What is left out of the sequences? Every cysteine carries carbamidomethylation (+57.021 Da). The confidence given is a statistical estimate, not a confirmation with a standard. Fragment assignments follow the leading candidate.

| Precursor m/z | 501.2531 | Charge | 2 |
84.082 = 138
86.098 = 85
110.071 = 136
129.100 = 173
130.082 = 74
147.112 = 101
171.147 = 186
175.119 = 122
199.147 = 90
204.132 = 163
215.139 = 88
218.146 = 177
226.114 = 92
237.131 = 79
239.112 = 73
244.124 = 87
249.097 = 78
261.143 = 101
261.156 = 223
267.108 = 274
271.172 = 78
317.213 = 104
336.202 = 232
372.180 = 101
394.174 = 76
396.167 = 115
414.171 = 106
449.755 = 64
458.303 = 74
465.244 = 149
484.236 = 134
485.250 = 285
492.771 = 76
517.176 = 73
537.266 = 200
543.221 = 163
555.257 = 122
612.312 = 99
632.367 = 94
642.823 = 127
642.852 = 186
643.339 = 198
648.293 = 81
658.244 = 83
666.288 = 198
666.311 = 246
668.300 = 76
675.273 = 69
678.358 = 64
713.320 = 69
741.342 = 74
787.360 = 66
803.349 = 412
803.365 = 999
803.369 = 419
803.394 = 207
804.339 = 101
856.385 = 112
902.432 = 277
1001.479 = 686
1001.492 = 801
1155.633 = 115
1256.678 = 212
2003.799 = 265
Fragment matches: immonium H 110.071, y1-18 129.100, y1 147.112, a2 171.147, b2 199.147, y2 261.156, b3 336.202, b4 465.244, y4 537.266, HEFE internal 543.221, b5 612.312, y5-18 648.293, y5 666.311, b6 741.342, y6 803.369, y7 902.432
Top hit: VVHEFENK
How sure: 99%
Close rivals: none close
Modifications: none
Molecular formula: C45H68N12O14
Monoisotopic mass: 1000.4978 Da
Backbone bonds with an ion: 7 of 7
Neutral mass: 1000.492 Da

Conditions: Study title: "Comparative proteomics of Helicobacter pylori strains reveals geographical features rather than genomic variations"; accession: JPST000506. Sample conditions: organism: Helicobacter pylori. Enzyme: trypsin.